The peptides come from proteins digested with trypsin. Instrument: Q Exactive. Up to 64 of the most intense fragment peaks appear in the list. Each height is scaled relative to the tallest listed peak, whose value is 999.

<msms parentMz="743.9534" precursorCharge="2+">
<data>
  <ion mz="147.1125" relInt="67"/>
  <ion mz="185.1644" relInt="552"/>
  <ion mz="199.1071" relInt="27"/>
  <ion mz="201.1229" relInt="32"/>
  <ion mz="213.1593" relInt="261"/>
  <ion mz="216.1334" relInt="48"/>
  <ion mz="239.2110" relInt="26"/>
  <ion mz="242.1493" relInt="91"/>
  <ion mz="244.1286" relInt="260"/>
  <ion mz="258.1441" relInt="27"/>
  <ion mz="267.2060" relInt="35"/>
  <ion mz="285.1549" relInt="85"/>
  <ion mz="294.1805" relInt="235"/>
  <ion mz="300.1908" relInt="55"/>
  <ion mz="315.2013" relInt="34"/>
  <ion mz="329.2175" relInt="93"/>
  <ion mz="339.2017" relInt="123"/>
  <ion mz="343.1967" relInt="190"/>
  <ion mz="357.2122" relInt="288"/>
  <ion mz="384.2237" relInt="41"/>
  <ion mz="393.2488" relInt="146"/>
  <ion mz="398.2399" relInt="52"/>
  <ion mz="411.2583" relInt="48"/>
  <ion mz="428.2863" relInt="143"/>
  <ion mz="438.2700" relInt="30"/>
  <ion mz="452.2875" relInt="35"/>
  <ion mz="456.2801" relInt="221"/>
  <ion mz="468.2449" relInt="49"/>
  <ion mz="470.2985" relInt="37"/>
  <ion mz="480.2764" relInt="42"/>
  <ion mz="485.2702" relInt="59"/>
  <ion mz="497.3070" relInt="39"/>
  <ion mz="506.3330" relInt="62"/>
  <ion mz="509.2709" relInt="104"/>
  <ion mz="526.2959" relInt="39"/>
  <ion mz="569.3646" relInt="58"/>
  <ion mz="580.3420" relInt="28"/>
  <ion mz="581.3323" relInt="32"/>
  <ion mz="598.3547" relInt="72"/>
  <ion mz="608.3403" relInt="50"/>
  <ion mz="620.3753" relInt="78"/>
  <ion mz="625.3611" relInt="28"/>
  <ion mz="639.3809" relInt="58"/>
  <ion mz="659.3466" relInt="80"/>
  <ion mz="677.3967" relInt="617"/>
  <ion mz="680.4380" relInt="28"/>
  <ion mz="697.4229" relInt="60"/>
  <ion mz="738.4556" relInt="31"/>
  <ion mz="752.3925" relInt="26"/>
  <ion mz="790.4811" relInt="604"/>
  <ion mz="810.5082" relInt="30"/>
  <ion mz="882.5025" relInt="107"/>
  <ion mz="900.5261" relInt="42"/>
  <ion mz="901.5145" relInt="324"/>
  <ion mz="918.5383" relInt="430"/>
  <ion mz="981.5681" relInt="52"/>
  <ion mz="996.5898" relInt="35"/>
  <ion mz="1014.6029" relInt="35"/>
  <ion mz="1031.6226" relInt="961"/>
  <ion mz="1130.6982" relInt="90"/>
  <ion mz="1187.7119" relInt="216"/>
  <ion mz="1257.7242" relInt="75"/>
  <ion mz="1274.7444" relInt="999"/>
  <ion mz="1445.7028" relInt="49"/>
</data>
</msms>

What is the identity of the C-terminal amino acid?
K (lysine).

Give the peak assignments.
mz,ion
147.11,y1+
294.18,y2+
393.25,y3+
506.33,y4+
620.38,y5+
677.40,y6+
790.48,y7+
918.54,y8+
1031.62,y9+
1130.70,y10+
1187.71,y11+
1274.74,y12+
213.16,b2+
300.19,b3+
357.21,b4+
456.28,b5+
569.36,b6+
697.42,b7+
810.51,b8+
981.57,b10+
901.51,y8-NH3+
1014.60,y9-NH3+
1257.72,y12-NH3+
339.20,b4-H2O+
438.27,b5-H2O+
185.16,a2+
329.22,a4+
428.29,a5+
201.12,int(IS)
242.15,int(LQ)
244.13,int(SGV)
258.14,int(ISG)
285.15,int(LGN)
384.22,int(GNIV)
398.24,int(GVLQ)

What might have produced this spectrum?
1. VISGVLQLGNIVFK, very high, 99%

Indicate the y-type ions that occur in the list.
y1, y2, y3, y4, y5, y6, y7, y8, y9, y10, y11 and y12.

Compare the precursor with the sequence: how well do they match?
We calculate m/z 743.9532, so the error is +0.2 ppm.

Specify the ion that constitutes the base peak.
The ion y12+ accounts for m/z 1274.7444: the last 12 residues (SGVLQLGNIVFK), charge 1+.

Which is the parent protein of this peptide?
Myosin-9 (MYH9, P35579), residues 342 to 355.